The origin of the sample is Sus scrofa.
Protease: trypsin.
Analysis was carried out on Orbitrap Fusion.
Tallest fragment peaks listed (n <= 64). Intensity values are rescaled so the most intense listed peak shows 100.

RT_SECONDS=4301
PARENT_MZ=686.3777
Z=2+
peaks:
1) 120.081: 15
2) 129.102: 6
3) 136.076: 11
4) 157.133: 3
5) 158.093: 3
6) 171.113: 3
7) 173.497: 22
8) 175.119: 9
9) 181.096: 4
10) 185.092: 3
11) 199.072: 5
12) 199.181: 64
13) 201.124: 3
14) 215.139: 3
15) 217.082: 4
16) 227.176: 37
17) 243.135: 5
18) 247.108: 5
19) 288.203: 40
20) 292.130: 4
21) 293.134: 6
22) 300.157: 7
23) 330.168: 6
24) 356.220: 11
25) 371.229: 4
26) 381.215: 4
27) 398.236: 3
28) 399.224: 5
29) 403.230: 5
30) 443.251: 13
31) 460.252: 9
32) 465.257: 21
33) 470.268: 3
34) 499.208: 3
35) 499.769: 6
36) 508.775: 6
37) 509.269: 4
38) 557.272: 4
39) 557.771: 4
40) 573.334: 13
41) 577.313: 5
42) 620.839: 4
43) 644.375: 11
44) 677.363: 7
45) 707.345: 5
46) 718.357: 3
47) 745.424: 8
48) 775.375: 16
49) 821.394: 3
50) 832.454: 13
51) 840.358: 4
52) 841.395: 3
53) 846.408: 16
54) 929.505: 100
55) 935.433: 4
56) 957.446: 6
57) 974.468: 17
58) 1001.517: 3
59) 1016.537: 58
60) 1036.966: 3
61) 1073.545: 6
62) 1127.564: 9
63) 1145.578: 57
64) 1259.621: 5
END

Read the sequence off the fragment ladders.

The uncharged mass of the precursor at m/z 686.3777 (2+) is 1370.741 Da.

Start at 19.018 (water plus a proton) and follow the y series from the C-terminus:
y1 175.119: +156.101 = R
y2 288.203: +113.084 = L/I
y3 403.230: +115.027 = D
y4 460.252: +57.022 = G
y5 573.334: +113.082 = L/I
y6 644.375: +71.041 = A
y7 745.424: +101.049 = T
y8 832.454: +87.030 = S
y9 929.505: +97.051 = P
y10 1016.537: +87.032 = S
y11 1145.578: +129.041 = E
Remaining mass between the last y ion and MH+: 226.17 = a gap consistent with L/I + L/I

b series read N-terminus first; origin at a proton (1.007):
b2 227.176: +226.169 = a gap consistent with L/I + L/I
b3 356.220: +129.044 = E
b4 443.251: +87.031 = S

Partial sequence: {226.169}ESPSTALGDLR. L is written for L/I.

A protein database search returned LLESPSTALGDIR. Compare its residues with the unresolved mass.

- LL: calculated 226.168, observed 226.169
The peptide's calculated mass is 1370.741 Da.

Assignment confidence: very strong, 99%
Fragment ions: y1-17 158.093, internal LG 171.113, y1 175.119, internal SP 185.092, internal ES-18 199.072, a2 199.181, internal LE-28 215.139, internal ES 217.082, b2 227.176, internal LE 243.135, y2 288.203, internal LES 330.168, b3 356.220, internal LGDI 399.224, y3 403.230, b4 443.251, y4 460.252, y9(2+) 465.257, y10-18(2+) 499.769, y10(2+) 508.775, y5 573.334, y6 644.375, y7 745.424, y8 832.454, y9 929.505, y10 1016.537, y11-18 1127.564, y11 1145.578